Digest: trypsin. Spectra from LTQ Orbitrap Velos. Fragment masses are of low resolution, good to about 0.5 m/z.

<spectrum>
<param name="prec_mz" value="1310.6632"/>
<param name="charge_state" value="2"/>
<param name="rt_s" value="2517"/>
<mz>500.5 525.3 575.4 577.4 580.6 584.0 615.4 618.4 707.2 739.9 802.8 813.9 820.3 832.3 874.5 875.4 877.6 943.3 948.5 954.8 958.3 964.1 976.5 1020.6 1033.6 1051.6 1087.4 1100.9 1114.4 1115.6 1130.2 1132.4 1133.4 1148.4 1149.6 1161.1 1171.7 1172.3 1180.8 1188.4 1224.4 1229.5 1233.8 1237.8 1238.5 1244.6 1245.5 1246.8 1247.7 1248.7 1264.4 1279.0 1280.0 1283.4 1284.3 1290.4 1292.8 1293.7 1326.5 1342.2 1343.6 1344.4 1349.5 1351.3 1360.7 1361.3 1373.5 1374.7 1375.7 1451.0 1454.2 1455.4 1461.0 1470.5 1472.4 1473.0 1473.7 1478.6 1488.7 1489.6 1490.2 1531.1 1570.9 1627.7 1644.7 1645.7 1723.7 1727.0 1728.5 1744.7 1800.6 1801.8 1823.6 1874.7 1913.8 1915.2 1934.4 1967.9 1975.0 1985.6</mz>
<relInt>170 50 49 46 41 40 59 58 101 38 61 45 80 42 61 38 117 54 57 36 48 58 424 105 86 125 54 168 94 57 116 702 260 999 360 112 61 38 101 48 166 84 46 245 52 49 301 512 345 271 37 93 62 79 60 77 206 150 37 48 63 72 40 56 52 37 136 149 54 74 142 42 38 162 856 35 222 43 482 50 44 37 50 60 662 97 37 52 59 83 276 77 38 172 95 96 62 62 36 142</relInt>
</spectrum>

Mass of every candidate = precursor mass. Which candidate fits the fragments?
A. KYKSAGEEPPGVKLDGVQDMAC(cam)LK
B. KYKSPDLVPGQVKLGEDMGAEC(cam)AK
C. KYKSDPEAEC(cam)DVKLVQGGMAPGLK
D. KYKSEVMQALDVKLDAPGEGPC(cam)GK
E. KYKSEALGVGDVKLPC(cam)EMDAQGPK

Answer E: KYKSEALGVGDVKLPC(cam)EMDAQGPK. Totals of matched b and y ions: 7 for A, 6 for B, 6 for C, 9 for D and 24 for E.

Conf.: 99%
Peak labels:
| m/z | ion |
|---|---|
| 500.5 | y5+ |
| 618.4 | b5-H2O+ |
| 707.2 | b6+ |
| 820.3 | b7+ |
| 877.6 | b8+ |
| 976.5 | b9+ |
| 1033.6 | b10+ |
| 1100.9 | y21++ |
| 1114.4 | y10-H2O+ |
| 1132.4 | y10+ |
| 1133.4 | y10+ M+1 |
| 1148.4 | b11+ |
| 1149.6 | b11+ M+1 |
| 1229.5 | b12-H2O+ |
| 1237.8 | b23++ or y23-H2O++ |
| 1245.5 | y11+ |
| 1246.8 | y23++ |
| 1373.5 | y12+ |
| 1472.4 | y13+ |
| 1488.7 | b14+ |
| 1489.6 | b14+ M+1 |
| 1627.7 | y15-NH3+ |
| 1644.7 | y15+ |
| 1645.7 | y15+ M+1 |
| 1800.6 | y17+ |
| 1874.7 | b17+ |
| 1913.8 | y18+ |
| 1967.9 | y19-NH3+ |